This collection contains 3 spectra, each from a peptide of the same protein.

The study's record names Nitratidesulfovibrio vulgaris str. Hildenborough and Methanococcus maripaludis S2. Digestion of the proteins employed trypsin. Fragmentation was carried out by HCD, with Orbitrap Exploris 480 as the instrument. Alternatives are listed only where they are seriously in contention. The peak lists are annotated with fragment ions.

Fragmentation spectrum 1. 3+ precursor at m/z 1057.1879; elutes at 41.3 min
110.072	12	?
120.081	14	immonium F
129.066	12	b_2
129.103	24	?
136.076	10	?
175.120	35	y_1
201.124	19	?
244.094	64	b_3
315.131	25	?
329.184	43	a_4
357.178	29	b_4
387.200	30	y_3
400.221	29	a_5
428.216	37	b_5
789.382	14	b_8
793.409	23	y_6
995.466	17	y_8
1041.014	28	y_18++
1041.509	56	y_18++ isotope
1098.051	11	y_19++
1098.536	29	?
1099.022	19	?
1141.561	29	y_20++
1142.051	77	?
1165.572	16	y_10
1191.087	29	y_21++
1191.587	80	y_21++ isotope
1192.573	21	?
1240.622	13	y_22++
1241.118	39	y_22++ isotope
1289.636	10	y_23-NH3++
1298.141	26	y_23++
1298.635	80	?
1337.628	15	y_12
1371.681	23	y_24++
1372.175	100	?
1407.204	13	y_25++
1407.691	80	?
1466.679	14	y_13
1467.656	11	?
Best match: GADIAFDVVSNPEFLKEGDAVSDFMKPDR - firm, 99%

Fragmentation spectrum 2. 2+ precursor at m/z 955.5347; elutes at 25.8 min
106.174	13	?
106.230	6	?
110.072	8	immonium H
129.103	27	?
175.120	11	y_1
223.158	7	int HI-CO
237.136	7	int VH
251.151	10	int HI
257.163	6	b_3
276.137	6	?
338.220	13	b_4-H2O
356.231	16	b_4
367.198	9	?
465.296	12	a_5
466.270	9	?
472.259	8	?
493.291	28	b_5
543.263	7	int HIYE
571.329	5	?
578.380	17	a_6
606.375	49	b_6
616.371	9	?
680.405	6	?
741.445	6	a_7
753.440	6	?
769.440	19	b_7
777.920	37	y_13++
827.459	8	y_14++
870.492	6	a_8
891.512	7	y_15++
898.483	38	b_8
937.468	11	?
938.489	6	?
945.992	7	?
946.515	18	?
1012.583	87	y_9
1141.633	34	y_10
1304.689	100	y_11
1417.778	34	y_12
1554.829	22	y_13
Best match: AGKVHIYEPGLETLVQR - firm, 99%

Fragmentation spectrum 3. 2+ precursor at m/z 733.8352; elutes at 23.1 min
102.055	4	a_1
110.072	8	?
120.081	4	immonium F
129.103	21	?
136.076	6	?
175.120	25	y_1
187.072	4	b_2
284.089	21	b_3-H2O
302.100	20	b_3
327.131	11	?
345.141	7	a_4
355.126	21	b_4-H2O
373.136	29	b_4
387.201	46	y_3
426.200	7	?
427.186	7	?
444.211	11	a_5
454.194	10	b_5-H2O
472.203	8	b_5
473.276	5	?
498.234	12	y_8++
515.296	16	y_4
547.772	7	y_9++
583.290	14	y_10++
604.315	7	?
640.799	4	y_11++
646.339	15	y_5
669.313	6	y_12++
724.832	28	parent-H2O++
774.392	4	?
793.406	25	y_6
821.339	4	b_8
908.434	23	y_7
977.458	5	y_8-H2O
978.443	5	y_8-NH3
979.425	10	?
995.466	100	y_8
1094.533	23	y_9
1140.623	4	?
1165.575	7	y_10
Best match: EGDAVSDFMKPDR - firm, 99%

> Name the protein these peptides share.
UDP-glucose 6-dehydrogenase (ugd, Q72AT3, Nitratidesulfovibrio vulgaris).

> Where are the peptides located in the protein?
AGKVHIYEPGLETLVQR (41-57), GADIAFDVVSNPEFLKEGDAVSDFMKPDR (142-170), EGDAVSDFMKPDR (158-170).

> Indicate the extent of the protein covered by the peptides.
46/445 residues (10%).